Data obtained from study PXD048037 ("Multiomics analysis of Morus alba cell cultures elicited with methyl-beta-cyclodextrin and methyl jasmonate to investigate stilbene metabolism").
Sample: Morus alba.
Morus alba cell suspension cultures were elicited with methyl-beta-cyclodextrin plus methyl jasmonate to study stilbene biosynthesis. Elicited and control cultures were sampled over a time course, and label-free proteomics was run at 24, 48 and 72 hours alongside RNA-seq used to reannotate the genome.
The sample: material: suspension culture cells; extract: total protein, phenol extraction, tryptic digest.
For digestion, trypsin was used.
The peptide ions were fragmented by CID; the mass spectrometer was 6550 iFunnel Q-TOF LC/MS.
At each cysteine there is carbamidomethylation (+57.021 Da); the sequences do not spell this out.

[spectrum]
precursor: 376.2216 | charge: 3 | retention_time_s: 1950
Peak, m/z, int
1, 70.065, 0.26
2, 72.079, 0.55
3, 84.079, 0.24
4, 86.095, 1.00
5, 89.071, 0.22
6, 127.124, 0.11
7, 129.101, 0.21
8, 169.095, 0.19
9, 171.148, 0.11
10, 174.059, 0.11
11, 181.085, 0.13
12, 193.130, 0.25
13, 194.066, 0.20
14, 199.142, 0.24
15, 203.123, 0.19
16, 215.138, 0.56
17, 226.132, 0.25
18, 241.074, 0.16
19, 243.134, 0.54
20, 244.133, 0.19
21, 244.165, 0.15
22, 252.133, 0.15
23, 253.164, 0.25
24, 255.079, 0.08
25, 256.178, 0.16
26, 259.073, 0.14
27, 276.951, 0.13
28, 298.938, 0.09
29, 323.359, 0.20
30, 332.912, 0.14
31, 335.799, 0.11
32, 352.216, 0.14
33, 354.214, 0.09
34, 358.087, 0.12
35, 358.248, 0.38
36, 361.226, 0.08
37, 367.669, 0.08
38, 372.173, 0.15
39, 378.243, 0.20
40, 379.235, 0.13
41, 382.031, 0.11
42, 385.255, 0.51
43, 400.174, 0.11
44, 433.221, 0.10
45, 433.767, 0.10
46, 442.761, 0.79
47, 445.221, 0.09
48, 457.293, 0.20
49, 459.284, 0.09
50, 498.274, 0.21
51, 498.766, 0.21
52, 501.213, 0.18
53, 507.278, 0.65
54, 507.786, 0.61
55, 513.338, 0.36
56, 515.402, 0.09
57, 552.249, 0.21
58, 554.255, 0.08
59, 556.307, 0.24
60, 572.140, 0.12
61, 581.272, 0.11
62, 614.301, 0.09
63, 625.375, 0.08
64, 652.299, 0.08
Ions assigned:
* 70.065 = imm. P
* 84.079 = imm. K-NH3
* 86.095 = imm. L/I
* 193.130 = y_3^2
* 215.138 = a_2
* 243.134 = b_2
* 372.173 = b_3
* 378.243 = y_6^2
* 385.255 = y_3
* 433.767 = y_7-H2O^2
* 442.761 = y_7^2
* 498.274 = y_8-H2O^2
* 498.766 = y_8-NH3^2
* 501.213 = internal EEIE
* 507.278 = y_8^2
* 614.301 = b_5
* 625.375 = y_5-NH3
Proposed peptides:
1. LEEIEKPLR, 95%
Modified residues: none | Formula: C50H87N13O16 | Precursor mass error: +3.2 ppm | Precursor neutral mass: 1125.643 Da